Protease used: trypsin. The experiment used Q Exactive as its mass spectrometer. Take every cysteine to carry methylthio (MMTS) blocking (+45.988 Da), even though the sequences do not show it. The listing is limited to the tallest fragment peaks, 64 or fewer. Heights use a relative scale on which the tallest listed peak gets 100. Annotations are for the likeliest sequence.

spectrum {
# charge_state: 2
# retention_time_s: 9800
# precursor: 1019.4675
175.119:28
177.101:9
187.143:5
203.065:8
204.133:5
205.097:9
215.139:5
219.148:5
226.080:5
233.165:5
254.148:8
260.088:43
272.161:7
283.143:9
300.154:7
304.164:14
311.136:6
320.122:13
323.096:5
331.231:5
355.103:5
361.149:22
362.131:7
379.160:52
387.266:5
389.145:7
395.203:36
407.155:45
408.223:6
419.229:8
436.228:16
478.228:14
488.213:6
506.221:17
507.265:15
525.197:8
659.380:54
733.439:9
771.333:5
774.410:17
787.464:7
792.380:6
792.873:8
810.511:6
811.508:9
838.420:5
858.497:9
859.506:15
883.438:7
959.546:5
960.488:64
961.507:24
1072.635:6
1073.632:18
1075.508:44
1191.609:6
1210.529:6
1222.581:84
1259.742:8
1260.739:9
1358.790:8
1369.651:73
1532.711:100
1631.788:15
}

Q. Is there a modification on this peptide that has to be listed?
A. No modifications to list.

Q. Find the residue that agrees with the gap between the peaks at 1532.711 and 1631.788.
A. The residue matching the gap of 99.077 is valine (V), residue mass 99.068.

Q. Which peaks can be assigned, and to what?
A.
ion	m/z
y1 +R	175.119
y3 +LV	387.266
y6 +NGT	659.380
y7 +D	774.410
y8 +W	960.488
y9 +D	1075.508
y10 +F	1222.581
y11 +F	1369.651
y12 +Y	1532.711
y13 +V	1631.788
b2 +SD	203.065
b3 +G	260.088
b4 +F	407.155
b5 +V	506.221
b4-H2O	389.145
b5-H2O	488.213
a4	379.160
a5	478.228
internal GF-CO	177.101
internal TL-CO	187.143
internal GF	205.097
internal TL	215.139
internal GTL-H2O	254.148
internal GTL	272.161
internal YF-CO	283.143
internal GFV	304.164
internal YF	311.136
internal DGF	320.122

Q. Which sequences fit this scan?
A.
1) SDGFVYFFDWDNGTLVR (confidence 99%)

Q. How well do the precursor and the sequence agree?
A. That is an error of -3.1 ppm, since the calculated m/z is 1019.4707.

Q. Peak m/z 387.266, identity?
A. m/z 387.266 is labelled y3, which refers to the last 3 residues (LVR), charge 1+.